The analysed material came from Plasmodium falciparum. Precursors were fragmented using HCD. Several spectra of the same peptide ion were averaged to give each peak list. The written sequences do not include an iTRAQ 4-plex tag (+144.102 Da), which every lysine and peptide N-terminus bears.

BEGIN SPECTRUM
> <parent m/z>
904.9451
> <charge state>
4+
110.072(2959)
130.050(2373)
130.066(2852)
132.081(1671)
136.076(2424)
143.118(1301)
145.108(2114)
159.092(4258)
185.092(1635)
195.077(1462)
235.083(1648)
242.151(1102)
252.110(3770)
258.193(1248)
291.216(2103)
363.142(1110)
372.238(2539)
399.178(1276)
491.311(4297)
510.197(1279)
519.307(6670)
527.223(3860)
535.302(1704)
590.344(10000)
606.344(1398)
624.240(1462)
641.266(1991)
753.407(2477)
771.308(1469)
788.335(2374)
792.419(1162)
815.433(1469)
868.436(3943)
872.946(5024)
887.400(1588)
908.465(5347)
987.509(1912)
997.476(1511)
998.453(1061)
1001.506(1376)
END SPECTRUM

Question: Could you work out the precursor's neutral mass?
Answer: The expression (m/z − 1.00728) × 4 evaluates to 3615.751 Da.

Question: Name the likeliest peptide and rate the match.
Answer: LNFAYDENVFKDAWVETTGLQVFNHNEQ
Probability correct: 99%

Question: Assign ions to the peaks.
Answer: {"527.223": "y4", "641.266": "y5", "788.335": "y6", "887.400": "y7", "258.193": "b1", "372.238": "b2", "519.307": "b3", "590.344": "b4", "753.407": "b5", "868.436": "b6", "997.476": "b7", "815.433": "b11^2", "872.946": "b12^2", "908.465": "b13^2", "1001.506": "b14^2", "130.050": "y1-NH3", "510.197": "y4-NH3", "624.240": "y5-NH3", "771.308": "y6-NH3", "491.311": "a3", "242.151": "int(LQ)", "252.110": "int(NH)", "399.178": "int(FNH)", "535.302": "int(FKD)", "606.344": "int(FKDA)", "110.072": "Imm-H", "136.076": "Imm-Y", "159.092": "Imm-W", "145.108": "intact tag"}

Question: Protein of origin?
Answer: DNA/RNA-binding protein ALBA4 (ALBA4, A0A5K1K8Y8), residues 345 to 372.

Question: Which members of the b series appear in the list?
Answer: b1, b2, b3, b4, b5, b6, b7, b11, b12, b13 and b14.